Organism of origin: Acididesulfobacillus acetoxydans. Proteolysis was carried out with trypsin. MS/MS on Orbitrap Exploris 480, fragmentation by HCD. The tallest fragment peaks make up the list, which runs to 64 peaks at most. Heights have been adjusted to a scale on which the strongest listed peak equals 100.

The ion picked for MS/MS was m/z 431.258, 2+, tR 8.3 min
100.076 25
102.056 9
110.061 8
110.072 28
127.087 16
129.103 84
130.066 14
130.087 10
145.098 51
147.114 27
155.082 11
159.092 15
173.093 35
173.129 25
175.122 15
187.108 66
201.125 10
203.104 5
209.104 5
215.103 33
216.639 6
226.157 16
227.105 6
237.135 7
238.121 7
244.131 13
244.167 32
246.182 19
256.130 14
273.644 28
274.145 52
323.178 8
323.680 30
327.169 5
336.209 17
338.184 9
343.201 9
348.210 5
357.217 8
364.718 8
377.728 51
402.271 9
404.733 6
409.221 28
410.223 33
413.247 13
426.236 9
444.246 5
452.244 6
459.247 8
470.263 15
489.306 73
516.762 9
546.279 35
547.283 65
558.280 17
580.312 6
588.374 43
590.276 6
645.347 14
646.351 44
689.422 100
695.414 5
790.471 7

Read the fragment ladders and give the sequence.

Taking the precursor at m/z 431.258 with its charge of 2+, we get a neutral mass of 860.501 Da.

From a start of water plus a proton (19.018), the y ions read from the C-terminal end:
y1 147.114: +128.096 = K
y2 246.182: +99.068 = V
y? 402.271: +156.089 = a gap, perhaps R, or G + V
y? 489.306: +87.035 = S
y? 588.374: +99.068 = V
y? 689.422: +101.048 = T
y? 790.471: +101.049 = T
Between the last y ion and the whole peptide (MH+): 71.04 = A

The steps fix ATTVS(156.089 Da)VK, where a mass stands for residues that they leave open.

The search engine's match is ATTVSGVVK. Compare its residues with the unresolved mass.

GV weighs 156.090, for the gap of 156.089.
Calculated mass 860.497 Da; observed 860.501 Da.

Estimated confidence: 0.99
Assigned peaks:
- 129.103: y1-18
- 130.087: y1-17
- 145.098: a2
- 147.114: y1
- 155.082: b2-18
- 173.093: b2
- 244.131: internal VSG
- 246.182: y2
- 256.130: b3-18
- 336.209: y7-18^2
- 343.201: internal VSGV
- 402.271: y4
- 489.306: y5
- 588.374: y6
- 689.422: y7
- 790.471: y8